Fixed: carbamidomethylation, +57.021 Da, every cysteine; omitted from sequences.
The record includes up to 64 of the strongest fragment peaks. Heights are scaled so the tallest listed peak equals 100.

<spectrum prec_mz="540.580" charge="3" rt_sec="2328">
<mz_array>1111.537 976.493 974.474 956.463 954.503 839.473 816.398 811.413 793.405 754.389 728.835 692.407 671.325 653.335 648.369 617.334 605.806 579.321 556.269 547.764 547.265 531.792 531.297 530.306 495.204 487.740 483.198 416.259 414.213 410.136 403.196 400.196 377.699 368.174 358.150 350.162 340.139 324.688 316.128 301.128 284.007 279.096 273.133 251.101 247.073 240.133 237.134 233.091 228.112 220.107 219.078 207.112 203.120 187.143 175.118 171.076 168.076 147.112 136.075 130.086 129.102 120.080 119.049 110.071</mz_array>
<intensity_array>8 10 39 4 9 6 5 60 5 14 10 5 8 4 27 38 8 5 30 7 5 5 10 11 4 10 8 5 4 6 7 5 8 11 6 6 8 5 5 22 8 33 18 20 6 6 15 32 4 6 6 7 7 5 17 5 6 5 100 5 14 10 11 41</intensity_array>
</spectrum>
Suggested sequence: YDMVHYGHSNQLR
How sure: 99%
Modified residues: none
Calculated mass: 1618.7311 Da
Explained intensity: 70%
Protein match: Ethanolamine-phosphate cytidylyltransferase (PCYT2, Q99447)
Species: Homo sapiens
Precursor neutral mass: 1618.718 Da
Order not fixed by the main ion series: Q11-L12
Marked peaks: imm(Y) 136.075, y7 811.413, imm(H) 110.071, y8 974.474, y5 617.334, b2 279.096, y9 2+ 556.269, HY internal 301.128, a2 251.101, HY-CO internal 273.133, y1 175.118, VH internal 237.134, y6 754.389, y4 530.306, MVH internal 368.174, y8 2+ 487.740, y12 2+ 728.835, DMVH internal 483.198, y6 2+ 377.699, y11 2+ 671.325, y10 2+ 605.806, y9 1111.537, y9-H2O 2+ M+1 547.764, HYG internal 358.150, b3 410.136, DM-CO internal 219.078, DM internal 247.073, y9-H2O 2+ 547.265, VHY internal 400.196, y7-H2O 793.405, y3 416.259, y8-H2O 956.463, HYGH internal 495.204

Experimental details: organism=Homo sapiens. MS2 fragmentation method: HCD.